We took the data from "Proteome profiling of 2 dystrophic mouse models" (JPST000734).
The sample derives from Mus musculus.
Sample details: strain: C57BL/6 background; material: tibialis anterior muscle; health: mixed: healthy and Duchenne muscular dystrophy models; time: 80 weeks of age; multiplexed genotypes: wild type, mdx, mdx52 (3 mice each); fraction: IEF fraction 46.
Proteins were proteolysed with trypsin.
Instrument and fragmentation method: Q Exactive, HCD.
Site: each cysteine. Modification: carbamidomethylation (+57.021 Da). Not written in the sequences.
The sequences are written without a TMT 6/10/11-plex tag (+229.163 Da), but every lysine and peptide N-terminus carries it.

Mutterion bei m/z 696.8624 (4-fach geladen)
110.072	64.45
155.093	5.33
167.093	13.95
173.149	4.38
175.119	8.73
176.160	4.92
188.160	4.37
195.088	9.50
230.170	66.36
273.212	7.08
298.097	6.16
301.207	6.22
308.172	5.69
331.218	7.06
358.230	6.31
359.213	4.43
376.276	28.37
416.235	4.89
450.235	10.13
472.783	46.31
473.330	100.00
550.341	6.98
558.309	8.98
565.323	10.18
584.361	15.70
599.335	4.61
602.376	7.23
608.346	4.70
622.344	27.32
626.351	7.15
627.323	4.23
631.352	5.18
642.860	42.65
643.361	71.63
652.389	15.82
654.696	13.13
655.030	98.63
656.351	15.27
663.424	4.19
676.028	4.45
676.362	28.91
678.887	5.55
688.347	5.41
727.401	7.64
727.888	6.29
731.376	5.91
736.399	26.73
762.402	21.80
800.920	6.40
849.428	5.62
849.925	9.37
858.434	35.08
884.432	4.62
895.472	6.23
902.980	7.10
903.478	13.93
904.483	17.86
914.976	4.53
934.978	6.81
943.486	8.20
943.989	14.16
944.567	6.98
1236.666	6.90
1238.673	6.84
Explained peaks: 110.07 -> imm H, 167.09 -> int(GH-CO), 195.09 -> int(GH), 230.17 -> tag ion, 298.10 -> int(HC), 308.17 -> int(LGH), 358.23 -> b1, 376.28 -> y1, 450.24 -> y5^2+, 472.78 -> b4^2+, 473.33 -> y2, 565.32 -> b6^2+, 584.36 -> y3-H2O, 602.38 -> y3, 622.34 -> b7^2+, 678.89 -> b8^2+, 727.40 -> b9-H2O^2+, 727.89 -> b9-NH3^2+, 736.40 -> b9^2+, 762.40 -> y4, 800.92 -> b10^2+, 849.43 -> b11-H2O^2+, 849.93 -> b11-NH3^2+, 858.43 -> b11^2+, 914.98 -> b12^2+, 934.98 -> b13-NH3^2+, 943.49 -> b13^2+, 943.99 -> b13^2+ 13C
Proposed peptide: QKNN[Deamidated]GQNLDEDLGHCEPK
Match confidence: very likely, 90%
PTMs: deamidation on N4 | Formula: C108[13C]12H193N30[15N]3O40S | Calculated monoisotopic mass: 2783.4117 Da | Precursor error: +3.2 ppm | Bond coverage: 14 of 17 | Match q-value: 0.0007 | Source protein: GrpE protein homolog 1, mitochondrial (Grpel1, Q99LP6) | Residues: 33-50 | Taxon: Mus musculus | Neutral mass: 2783.420 Da | Order taken from the database: K2-N4, G5-Q6